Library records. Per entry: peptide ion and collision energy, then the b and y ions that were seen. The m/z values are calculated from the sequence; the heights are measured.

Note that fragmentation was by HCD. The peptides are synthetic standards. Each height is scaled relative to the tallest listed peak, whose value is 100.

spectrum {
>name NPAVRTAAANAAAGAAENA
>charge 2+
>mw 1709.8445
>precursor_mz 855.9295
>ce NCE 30
mz | Relative intensity | label
204.0979 | 51 | y_2
212.1030 | 12 | b_2
283.1401 | 13 | b_3
333.1405 | 18 | y_3
404.1776 | 14 | y_4
426.7379 | 8 | b_9++
483.7594 | 32 | b_10++
519.2780 | 100 | b_11++
532.2361 | 7 | y_6
538.3096 | 12 | b_5
554.7965 | 75 | b_12++
590.3151 | 42 | b_13++
603.2733 | 17 | y_7
618.8258 | 83 | b_14++
654.3444 | 26 | b_15++
710.3944 | 22 | b_7
781.4315 | 32 | b_8
811.4057 | 8 | b_18++
852.4686 | 30 | b_9
966.5115 | 25 | b_10
1037.5487 | 37 | b_11
1108.5858 | 76 | b_12
1179.6229 | 67 | b_13
1236.6444 | 26 | b_14
1307.6815 | 41 | b_15
1378.7186 | 19 | b_16
1507.7612 | 10 | b_17
}

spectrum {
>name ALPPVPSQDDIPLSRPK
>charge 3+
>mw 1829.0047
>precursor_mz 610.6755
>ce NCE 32
mz | Relative intensity | label
185.1284 | 8 | b_2
244.1656 | 2 | y_2
349.2214 | 86 | y_6++
400.2667 | 1 | y_3
405.7634 | 6 | y_7++
487.2987 | 19 | y_4
600.3828 | 17 | y_5
676.8621 | 19 | y_12++
697.4355 | 100 | y_6
726.3963 | 2 | y_13++
774.9227 | 6 | y_14++
810.5196 | 4 | y_7
823.4490 | 33 | y_15++
925.5466 | 2 | y_8
1040.5735 | 1 | y_9
1352.7168 | 5 | y_12
}

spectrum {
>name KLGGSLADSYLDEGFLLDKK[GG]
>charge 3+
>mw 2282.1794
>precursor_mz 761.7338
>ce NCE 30
mz | Relative intensity | label
261.1557 | 35 | y_1
365.7265 | 10 | y_5++
389.2507 | 52 | y_2
443.2613 | 6 | b_5
496.7560 | 13 | b_10++
504.2776 | 77 | y_3
553.2980 | 6 | b_11++
556.3453 | 17 | b_6
610.8115 | 12 | b_12++
617.3617 | 100 | y_4
627.3824 | 19 | b_7
646.3483 | 9 | y_10++
675.3328 | 16 | b_13++
703.8436 | 16 | b_14++
730.4457 | 99 | y_5
742.4094 | 28 | b_8
829.4414 | 58 | b_9
877.5142 | 36 | y_6
934.5356 | 74 | y_7
964.4860 | 33 | y_16++
992.5048 | 96 | b_10
1021.5074 | 10 | y_18++
1063.5782 | 23 | y_8
1105.5887 | 30 | b_11
1178.6052 | 55 | y_9
1220.6157 | 28 | b_12
1406.6798 | 17 | b_14
1553.7482 | 7 | b_15
}

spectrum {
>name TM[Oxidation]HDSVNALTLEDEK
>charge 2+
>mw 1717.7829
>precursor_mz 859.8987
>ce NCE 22
mz | Relative intensity | label
147.1128 | 5 | y_1
249.0903 | 10 | b_2
276.1554 | 20 | y_2
386.1493 | 12 | b_3
391.1823 | 12 | y_3
501.1762 | 17 | b_4
520.2249 | 11 | y_4
588.2083 | 9 | b_5
633.3090 | 12 | y_5
687.2767 | 13 | b_6
734.3567 | 20 | y_6
735.8572 | 100 | y_13++
801.3196 | 7 | b_7
809.3749 | 5 | y_14++
847.4407 | 9 | y_7
872.3567 | 6 | b_8
918.4778 | 6 | y_8
985.4407 | 14 | b_9
1032.5208 | 19 | y_9
1086.4884 | 5 | b_10
1131.5892 | 5 | y_10
1199.5725 | 4 | b_11
1218.6212 | 18 | y_11
1328.6151 | 6 | b_12
1333.6482 | 16 | y_12
1443.6421 | 9 | b_13
1470.7070 | 13 | y_13
1572.6846 | 3 | b_14
}

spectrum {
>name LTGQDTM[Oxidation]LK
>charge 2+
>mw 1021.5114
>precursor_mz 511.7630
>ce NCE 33
mz | Relative intensity | label
147.1128 | 12 | y_1
215.1390 | 40 | b_2
260.1969 | 10 | y_2
376.1864 | 5 | y_6++
400.2191 | 1 | b_4
404.6971 | 1 | y_7++
407.2323 | 10 | y_3
455.2209 | 9 | y_8++
508.2799 | 27 | y_4
623.3069 | 40 | y_5
751.3655 | 13 | y_6
763.3291 | 2 | b_7
808.3869 | 100 | y_7
909.4346 | 46 | y_8
}

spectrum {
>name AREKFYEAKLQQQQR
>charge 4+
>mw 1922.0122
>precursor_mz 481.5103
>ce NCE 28
mz | Relative intensity | label
175.1190 | 15 | y_1
228.1455 | 6 | b_2
243.1452 | 6 | b_4++
303.1775 | 27 | y_2
316.6794 | 46 | b_5++
357.1881 | 15 | b_3
398.2110 | 21 | b_6++
412.8960 | 4 | b_10+++
431.2361 | 48 | y_3
455.5822 | 4 | b_11+++
462.7323 | 10 | b_7++
464.7698 | 15 | y_7++
480.2528 | 12 | y_11+++
485.2831 | 69 | b_4
498.2509 | 17 | b_8++
500.2883 | 75 | y_8++
522.9511 | 2 | y_12+++
540.9546 | 2 | b_13+++
559.2947 | 42 | y_4
562.2984 | 10 | b_9++
564.8096 | 92 | y_9++
565.9653 | 2 | y_13+++
632.3515 | 19 | b_5
646.3413 | 100 | y_10++
682.8697 | 4 | b_11++
687.3533 | 21 | y_5
719.8755 | 8 | y_11++
800.4373 | 15 | y_6
924.4574 | 2 | b_7
}

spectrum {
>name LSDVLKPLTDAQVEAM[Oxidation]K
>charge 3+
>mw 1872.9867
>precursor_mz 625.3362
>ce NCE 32
mz | Relative intensity | label
147.1128 | 13 | y_1
201.1234 | 61 | b_2
294.1482 | 22 | y_2
297.1518 | 3 | y_5++
316.1503 | 54 | b_3
361.1811 | 2 | y_6++
365.1853 | 36 | y_3
377.2289 | 2 | b_7++
396.6996 | 1 | y_7++
415.2187 | 47 | b_4
494.2279 | 51 | y_4
528.3028 | 15 | b_5
541.8082 | 5 | b_10++
577.3268 | 4 | b_11++
593.2963 | 59 | y_5
609.8054 | 31 | y_11++
641.3561 | 5 | b_12++
656.3978 | 5 | b_6
673.8528 | 31 | y_12++
721.3549 | 23 | y_6
730.3949 | 12 | y_13++
753.4505 | 5 | b_7
755.4116 | 3 | b_14++
779.9291 | 7 | y_14++
792.3920 | 19 | y_7
837.4426 | 29 | y_15++
864.4478 | 1 | b_16++
866.5346 | 8 | b_8
880.9586 | 33 | y_16++
907.4189 | 18 | y_8
967.5823 | 6 | b_9
1008.4666 | 18 | y_9
1082.6093 | 12 | b_10
1121.5507 | 6 | y_10
1153.6464 | 10 | b_11
1218.6035 | 100 | y_11
1281.7048 | 4 | b_12
1346.6985 | 6 | y_12
}

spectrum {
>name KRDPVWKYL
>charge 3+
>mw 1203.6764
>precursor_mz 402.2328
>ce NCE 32
mz | Relative intensity | label
132.1019 | 49 | y_1
200.6188 | 74 | b_3++
249.1452 | 4 | b_4++
295.1652 | 23 | y_2
298.6794 | 4 | b_5++
400.2303 | 100 | b_3
403.2340 | 6 | y_6++
423.2602 | 36 | y_3
455.7665 | 13 | b_7++
497.2831 | 11 | b_4
537.2982 | 6 | b_8++
596.3515 | 32 | b_5
609.3395 | 26 | y_4
708.4079 | 4 | y_5
782.4308 | 30 | b_6
805.4607 | 6 | y_6
910.5258 | 4 | b_7
}

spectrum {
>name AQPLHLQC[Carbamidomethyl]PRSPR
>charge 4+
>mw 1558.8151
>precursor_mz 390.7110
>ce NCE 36
mz | Relative intensity | label
175.1190 | 30 | y_1
200.1030 | 16 | b_2
272.1717 | 11 | y_2
297.1557 | 2 | b_3
306.6824 | 5 | y_5++
359.2037 | 11 | y_3
384.2014 | 41 | y_9+++
386.6978 | 8 | y_6++
450.7271 | 34 | y_7++
454.2471 | 3 | y_11+++
507.2691 | 100 | y_8++
575.7985 | 64 | y_9++
612.3576 | 6 | y_5
632.3406 | 29 | y_10++
772.3882 | 3 | y_6
900.4468 | 6 | y_7
1013.5309 | 5 | y_8
}

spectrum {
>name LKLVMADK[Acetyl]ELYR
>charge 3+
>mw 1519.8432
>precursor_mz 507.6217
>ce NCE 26
mz | Relative intensity | label
175.1190 | 21 | y_1
242.1863 | 16 | b_2
338.1823 | 53 | y_2
355.2704 | 6 | b_3
375.7109 | 21 | y_5++
433.2243 | 18 | y_6++
451.2664 | 80 | y_3
454.3388 | 20 | b_4
468.7429 | 10 | y_7++
534.2631 | 27 | y_8++
580.3090 | 100 | y_4
585.3793 | 16 | b_5
656.4164 | 13 | b_6
704.3868 | 9 | y_11++
750.4145 | 25 | y_5
771.4433 | 18 | b_7
865.4414 | 33 | y_6
936.4785 | 19 | y_7
941.5488 | 6 | b_8
1067.5190 | 10 | y_8
1070.5914 | 12 | b_9
}

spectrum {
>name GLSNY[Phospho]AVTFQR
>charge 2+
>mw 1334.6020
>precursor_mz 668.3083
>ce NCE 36
mz | Relative intensity | label
171.1128 | 21 | b_2
175.1190 | 32 | y_1
258.1448 | 5 | b_3
303.1775 | 18 | y_2
450.2459 | 33 | y_3
551.2936 | 100 | y_4
615.2174 | 5 | b_5
650.3621 | 57 | y_5
721.3992 | 77 | y_6
964.4288 | 37 | y_7
1078.4717 | 15 | y_8
1165.5038 | 14 | y_9
}